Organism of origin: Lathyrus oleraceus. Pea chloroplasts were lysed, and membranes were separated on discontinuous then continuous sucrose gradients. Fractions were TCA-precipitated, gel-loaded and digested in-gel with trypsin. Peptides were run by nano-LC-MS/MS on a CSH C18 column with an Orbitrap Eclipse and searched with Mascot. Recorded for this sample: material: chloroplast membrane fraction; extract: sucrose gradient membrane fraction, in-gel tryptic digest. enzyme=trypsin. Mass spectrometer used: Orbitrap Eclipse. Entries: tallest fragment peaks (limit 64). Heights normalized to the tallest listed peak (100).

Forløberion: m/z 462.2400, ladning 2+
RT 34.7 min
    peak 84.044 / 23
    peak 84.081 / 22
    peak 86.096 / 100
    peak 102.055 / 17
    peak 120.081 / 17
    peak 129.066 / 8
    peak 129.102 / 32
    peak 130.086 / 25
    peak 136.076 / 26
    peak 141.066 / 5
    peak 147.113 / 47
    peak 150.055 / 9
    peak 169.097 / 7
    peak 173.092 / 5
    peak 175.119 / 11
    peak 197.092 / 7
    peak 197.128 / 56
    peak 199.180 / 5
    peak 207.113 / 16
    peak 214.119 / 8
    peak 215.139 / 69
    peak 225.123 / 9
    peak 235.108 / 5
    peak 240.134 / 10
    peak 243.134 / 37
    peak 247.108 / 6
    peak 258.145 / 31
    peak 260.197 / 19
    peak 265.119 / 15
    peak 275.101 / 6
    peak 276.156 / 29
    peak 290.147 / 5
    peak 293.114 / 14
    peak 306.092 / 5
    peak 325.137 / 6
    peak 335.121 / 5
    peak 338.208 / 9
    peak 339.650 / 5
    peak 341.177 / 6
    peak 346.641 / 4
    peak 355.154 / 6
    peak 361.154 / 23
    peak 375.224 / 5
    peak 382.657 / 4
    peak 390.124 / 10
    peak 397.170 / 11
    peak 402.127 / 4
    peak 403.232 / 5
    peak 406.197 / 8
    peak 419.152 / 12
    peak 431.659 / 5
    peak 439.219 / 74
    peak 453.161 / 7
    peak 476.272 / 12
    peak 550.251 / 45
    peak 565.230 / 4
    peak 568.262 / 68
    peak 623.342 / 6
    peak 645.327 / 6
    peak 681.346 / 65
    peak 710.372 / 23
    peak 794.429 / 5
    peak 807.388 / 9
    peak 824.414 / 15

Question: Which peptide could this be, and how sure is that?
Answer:
1) ELLEYEK - 99%

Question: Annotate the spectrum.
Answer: {"147.113": "y1", "276.156": "y2", "439.219": "y3", "568.262": "y4", "681.346": "y5", "341.177": "y5(2+)", "794.429": "y6", "243.134": "b2", "129.102": "y1-H2O", "130.086": "y1-NH3", "258.145": "y2-H2O", "550.251": "y4-H2O", "225.123": "b2-H2O", "338.208": "b3-H2O", "102.055": "a1", "215.139": "a2", "265.119": "int EY-CO", "275.101": "int EY-H2O", "293.114": "int EY", "406.197": "int LEY", "84.044": "E-H2O immonium", "84.081": "K-NH3 immonium", "86.096": "L/I immonium", "136.076": "Y immonium"}

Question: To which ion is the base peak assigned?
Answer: m/z 86.096 is labelled L/I immonium, which refers to the immonium ion of leucine or isoleucine.

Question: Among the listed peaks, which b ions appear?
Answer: b2.

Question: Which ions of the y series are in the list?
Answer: y1, y2, y3, y4, y5 and y6.

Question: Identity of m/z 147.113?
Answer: It is y1 at m/z 147.113: the last residue (K), charge 1+.